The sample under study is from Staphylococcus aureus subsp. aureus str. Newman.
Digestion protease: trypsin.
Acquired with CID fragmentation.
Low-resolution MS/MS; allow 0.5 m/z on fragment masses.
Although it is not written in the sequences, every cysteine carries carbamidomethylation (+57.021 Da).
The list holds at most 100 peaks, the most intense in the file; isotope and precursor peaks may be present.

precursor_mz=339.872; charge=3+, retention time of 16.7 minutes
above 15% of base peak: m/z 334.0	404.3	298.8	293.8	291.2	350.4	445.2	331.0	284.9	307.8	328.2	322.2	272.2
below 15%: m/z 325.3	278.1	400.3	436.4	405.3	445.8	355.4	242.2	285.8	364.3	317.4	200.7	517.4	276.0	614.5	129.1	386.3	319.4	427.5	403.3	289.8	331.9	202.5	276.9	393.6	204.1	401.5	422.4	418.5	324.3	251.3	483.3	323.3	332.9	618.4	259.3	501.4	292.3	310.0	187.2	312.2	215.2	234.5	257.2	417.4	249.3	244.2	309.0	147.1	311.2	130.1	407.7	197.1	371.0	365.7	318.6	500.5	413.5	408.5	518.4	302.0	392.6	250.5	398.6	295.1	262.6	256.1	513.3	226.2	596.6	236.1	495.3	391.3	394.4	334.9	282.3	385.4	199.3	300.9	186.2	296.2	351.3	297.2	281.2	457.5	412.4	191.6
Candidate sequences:
  RKDTLLSGK, 98%
Elemental formula: C43H80N14O14; Matched intensity: 43%; Order taken from the database: R1-D3
Assigned peaks: 147.1: y1; 204.1: y2; 291.2: y3; 404.3: y4; 517.4: y5; 618.4: y6; 400.3: b3; 501.4: b4; 614.5: b5; 307.8: b5^2+; 436.4: b8^2+; 242.2: b4-18^2+; 298.8: b5-18^2+; 355.4: b6-18^2+; 334.0: prec-18^3+; 401.5: b3 iso1; 405.3: y4 iso1; 518.4: y5 iso1